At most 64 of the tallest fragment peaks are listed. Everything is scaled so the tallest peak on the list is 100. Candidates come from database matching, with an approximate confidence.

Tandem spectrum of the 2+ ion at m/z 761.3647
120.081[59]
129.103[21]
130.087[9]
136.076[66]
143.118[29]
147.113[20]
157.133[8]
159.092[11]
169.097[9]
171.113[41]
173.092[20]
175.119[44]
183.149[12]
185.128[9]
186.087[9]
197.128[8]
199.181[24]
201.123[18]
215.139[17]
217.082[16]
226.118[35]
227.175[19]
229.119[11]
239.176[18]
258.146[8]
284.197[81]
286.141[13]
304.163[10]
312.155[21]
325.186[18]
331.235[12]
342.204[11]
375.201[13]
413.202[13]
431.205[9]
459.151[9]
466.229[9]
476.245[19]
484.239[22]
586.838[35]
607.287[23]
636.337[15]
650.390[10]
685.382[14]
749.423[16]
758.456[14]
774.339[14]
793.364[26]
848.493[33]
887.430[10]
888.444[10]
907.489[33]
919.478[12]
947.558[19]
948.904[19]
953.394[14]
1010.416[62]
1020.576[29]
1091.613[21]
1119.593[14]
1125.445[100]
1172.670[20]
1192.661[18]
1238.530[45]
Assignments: y1 +R 175.119; y2 +E 304.163; y3 +A 375.201; y4 +T 476.245; y5 +M 607.287; y6 +W 793.364; y7 +C(cam) 953.394; y8 +G 1010.416; y9 +D 1125.445; y10 +L 1238.530; b2 +GL 171.113; b3 +L 284.197; a2 143.118; internal LDG 286.141; internal LLD 342.204; immonium W 159.092
Best match: GLLLDGC(cam)WMTAER (high, 99%)
Modifications: carbamidomethylation on C7; Precursor mass error: +2.2 ppm; Share of listed intensity explained: 38%; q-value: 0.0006; Order not shown by the fragments: G1-L2

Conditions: The protease used was trypsin. Instrument and fragmentation method: Q Exactive, HCD.